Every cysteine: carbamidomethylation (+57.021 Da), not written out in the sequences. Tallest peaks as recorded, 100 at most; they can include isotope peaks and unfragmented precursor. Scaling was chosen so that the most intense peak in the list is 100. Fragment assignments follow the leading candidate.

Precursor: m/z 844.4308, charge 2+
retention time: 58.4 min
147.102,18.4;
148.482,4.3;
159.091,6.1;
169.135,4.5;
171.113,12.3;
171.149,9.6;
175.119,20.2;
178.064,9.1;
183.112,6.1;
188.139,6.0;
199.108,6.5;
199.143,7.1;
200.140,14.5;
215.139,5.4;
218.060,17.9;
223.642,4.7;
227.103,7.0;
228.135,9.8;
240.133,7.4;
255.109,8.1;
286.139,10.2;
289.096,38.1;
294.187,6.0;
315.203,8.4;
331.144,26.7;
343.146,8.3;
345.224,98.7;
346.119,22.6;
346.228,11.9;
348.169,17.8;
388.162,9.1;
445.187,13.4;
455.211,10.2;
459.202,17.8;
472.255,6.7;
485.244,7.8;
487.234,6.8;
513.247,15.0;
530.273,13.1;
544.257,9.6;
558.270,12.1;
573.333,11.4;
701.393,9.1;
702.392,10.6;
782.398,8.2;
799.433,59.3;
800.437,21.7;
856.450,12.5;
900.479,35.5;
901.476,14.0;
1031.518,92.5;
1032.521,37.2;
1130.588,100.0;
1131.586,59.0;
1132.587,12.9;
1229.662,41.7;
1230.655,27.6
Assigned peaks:
- y1, 175.119
- y3, 345.224
- y5, 573.333
- y7, 799.433
- y8, 900.479
- y9, 1031.518
- y10, 1130.588
- y11, 1229.662
- b2, 171.113
- b3, 331.144
- b4, 459.202
- b5, 558.270
- y7-NH3, 782.398
- a5, 530.273
- VV-CO internal, 171.149
- TP internal, 199.108
- VV internal, 199.143
- QV-CO internal, 200.140
- GC internal, 218.060
- PE internal, 227.103
- QV internal, 228.135
- LDG internal, 286.139
- CQ internal, 289.096
- GCQ internal, 346.119
- CQV internal, 388.162
- GCQV internal, 445.187
- PELD internal, 455.211
- CQVV internal, 487.234
- y3 isotope, 346.228
- y7 isotope, 800.437
- y8 isotope, 901.476
- y9 isotope, 1032.521
- y10 isotope, 1131.586
- y10 2nd isotope, 1132.587
- y11 isotope, 1230.655
Best candidate: LGCQVVMTPELDGLR
Conf.: 99%
PTMs: only the fixed ones; Chemical formula: C71H122N20O23S2; Precursor error: +2.2 ppm; Intensity explained: 83%; Bonds covered: 10 of 14; Protein match: Adrenodoxin, mitochondrial (MMYC01_206650, A0A175VZ35); Protein positions: 168-182

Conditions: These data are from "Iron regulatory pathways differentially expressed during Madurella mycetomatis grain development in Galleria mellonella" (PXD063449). The sample originates from Madurella mycetomatis. Sample details: strain: MM55; material: mycelia; treatment: iron limitation; time: 7 days; medium: iron-deplete yeast nitrogen base with glucose and glutamine, pH 6.5; extract: SDS lysate, FASP tryptic digest. Protease for the digest: trypsin. The spectra come from Q Exactive, and fragmentation was by HCD.